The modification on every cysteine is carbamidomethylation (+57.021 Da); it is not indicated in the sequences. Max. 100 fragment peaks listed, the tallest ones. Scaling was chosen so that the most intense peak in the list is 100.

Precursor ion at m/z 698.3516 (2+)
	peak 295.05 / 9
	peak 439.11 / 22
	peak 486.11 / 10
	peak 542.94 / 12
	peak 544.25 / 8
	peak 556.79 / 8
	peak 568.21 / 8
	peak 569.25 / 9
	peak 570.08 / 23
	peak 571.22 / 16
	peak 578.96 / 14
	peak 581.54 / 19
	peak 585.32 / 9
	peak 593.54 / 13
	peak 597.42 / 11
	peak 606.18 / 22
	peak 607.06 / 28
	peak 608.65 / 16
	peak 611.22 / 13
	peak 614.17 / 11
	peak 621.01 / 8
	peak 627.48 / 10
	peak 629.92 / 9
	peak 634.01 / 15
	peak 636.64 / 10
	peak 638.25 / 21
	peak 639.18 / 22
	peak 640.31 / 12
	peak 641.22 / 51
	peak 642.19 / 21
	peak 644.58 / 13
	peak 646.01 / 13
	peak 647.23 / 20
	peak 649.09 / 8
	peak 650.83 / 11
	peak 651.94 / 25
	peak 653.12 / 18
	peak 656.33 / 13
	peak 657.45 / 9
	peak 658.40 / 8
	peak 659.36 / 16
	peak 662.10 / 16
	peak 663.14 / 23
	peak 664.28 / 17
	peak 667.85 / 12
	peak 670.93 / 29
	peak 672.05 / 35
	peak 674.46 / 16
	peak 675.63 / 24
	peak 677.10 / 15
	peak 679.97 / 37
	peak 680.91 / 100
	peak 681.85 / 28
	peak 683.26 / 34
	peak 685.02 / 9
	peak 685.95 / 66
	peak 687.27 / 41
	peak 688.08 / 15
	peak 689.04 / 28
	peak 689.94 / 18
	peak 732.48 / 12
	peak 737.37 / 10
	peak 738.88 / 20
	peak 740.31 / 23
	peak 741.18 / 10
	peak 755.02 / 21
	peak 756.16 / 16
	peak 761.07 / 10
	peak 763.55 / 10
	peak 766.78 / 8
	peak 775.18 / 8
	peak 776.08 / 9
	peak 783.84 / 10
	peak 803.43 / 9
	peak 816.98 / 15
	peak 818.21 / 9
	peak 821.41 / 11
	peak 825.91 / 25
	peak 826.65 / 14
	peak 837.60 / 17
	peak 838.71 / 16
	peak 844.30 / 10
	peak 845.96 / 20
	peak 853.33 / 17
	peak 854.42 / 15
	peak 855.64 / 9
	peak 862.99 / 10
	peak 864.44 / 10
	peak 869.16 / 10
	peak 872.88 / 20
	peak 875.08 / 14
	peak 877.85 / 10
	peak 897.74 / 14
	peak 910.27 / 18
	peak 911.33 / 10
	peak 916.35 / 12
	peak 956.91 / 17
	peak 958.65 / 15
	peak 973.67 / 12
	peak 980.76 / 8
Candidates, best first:
#1 ALWDGLVAMYEK	very strong
Modified residues: none
Molecular formula: C65H98N14O18S
Matched intensity: 12%
Assignments:
y3	439.11
b4	486.11
y4	570.08
b6-H2O	638.25
y5	641.22
y5 isotope	642.19
b6	656.33
y6	740.31
y6 isotope	741.18
y7	853.33

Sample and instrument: Proteins were proteolysed with trypsin. Fragmentation method: CID. Fragment masses are of low resolution, good to about 0.5 m/z.